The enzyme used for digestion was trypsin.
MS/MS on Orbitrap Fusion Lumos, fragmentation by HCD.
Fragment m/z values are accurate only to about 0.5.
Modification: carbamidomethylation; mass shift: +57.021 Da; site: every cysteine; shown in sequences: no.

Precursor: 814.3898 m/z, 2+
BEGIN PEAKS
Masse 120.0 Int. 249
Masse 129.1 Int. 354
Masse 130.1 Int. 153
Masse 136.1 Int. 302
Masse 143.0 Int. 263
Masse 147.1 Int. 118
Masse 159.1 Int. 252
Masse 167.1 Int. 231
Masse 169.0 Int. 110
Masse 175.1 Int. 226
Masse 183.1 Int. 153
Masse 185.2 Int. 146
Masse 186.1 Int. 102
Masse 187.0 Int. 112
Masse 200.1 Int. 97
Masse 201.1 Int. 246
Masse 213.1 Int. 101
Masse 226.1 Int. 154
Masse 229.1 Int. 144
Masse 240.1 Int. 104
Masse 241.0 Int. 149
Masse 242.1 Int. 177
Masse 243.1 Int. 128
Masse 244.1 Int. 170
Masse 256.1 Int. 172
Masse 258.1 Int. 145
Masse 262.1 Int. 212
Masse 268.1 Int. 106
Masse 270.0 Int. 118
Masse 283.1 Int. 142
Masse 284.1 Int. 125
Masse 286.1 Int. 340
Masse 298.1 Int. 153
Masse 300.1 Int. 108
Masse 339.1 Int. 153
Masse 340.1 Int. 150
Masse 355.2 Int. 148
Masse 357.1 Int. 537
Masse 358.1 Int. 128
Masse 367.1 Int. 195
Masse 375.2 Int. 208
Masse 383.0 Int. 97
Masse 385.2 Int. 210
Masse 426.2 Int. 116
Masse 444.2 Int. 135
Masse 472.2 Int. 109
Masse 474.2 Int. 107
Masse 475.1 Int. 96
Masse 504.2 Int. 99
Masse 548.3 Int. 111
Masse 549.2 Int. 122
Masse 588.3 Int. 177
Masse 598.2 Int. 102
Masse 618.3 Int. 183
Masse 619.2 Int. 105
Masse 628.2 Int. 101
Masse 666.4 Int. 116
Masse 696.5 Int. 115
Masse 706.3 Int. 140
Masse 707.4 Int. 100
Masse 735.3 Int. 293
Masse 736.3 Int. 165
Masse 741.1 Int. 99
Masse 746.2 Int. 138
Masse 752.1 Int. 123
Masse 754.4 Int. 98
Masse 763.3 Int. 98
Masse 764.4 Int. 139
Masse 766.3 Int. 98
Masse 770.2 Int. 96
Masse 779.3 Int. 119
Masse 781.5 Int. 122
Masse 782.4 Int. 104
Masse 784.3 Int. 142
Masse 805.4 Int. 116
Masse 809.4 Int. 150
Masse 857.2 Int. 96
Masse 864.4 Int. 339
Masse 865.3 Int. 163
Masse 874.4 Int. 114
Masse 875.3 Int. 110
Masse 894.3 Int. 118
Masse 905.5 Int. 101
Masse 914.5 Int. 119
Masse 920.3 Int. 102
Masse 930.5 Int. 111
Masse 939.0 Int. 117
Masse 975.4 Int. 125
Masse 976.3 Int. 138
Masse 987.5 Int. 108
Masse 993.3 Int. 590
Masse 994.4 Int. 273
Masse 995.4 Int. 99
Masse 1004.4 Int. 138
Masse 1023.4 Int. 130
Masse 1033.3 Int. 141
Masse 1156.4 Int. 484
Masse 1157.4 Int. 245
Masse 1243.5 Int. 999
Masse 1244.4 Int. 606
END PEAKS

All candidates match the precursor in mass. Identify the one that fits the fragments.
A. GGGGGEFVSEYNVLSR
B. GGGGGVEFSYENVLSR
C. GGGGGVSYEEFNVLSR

C

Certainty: 99%
Peak assignments:
y1	175.1
y2	262.1
y3	375.2
y4	474.2
y5	588.3
y6	735.3
y7	864.4
y8	993.3
y9	1156.4
y10	1243.5
b4	229.1
b5	286.1
b6	385.2
b7	472.2
y2-H2O	244.1
y8-H2O	975.4
b5-H2O	268.1
b6-H2O	367.1
a5	258.1
a7	444.2
a6 or y3-H2O	357.1
precursor-H2O 2+	805.4
immonium F	120.0
immonium Y	136.1
y6 isotope	736.3
y7 isotope	865.3
y8 isotope	994.4
y9 isotope	1157.4
y10 isotope	1244.4